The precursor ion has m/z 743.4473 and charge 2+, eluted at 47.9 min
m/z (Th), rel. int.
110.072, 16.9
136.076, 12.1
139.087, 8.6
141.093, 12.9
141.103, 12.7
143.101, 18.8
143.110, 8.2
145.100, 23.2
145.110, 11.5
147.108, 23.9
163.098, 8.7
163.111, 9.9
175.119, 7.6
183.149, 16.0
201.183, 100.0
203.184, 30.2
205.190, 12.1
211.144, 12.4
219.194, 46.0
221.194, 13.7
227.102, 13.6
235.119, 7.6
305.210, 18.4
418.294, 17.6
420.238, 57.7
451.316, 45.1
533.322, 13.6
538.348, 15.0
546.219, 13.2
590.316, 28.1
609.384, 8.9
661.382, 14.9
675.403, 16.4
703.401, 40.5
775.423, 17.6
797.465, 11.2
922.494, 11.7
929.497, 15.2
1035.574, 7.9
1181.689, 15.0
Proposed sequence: (itraq8)-DLQNFLK(itraq8) - near certain, 99%
Modifications: an iTRAQ 8-plex tag on the N-terminus and an iTRAQ 8-plex tag on K7; Formula: C54[13C]14H112N16[15N]2O18; Calculated monoisotopic mass: 1484.8812 Da; Explained intensity: 24%; Backbone bonds with an ion: 6 of 6; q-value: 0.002; Species: Homo sapiens; Measured neutral mass: 1484.880 Da
Annotation: [(305.210, "tag ion"), (420.238, "b1"), (451.316, "y1"), (533.322, "b2"), (661.382, "b3"), (775.423, "b4"), (922.494, "b5"), (1035.574, "b6")]

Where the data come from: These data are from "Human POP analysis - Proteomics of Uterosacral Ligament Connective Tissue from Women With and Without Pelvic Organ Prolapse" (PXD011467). The biological material was derived from Homo sapiens. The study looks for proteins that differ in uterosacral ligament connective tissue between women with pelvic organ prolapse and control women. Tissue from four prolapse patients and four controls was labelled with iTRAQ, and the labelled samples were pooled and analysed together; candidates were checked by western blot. Experimental condition: material: uterosacral ligament connective tissue. Digestion protease: trypsin. Instrument of acquisition: Q Exactive.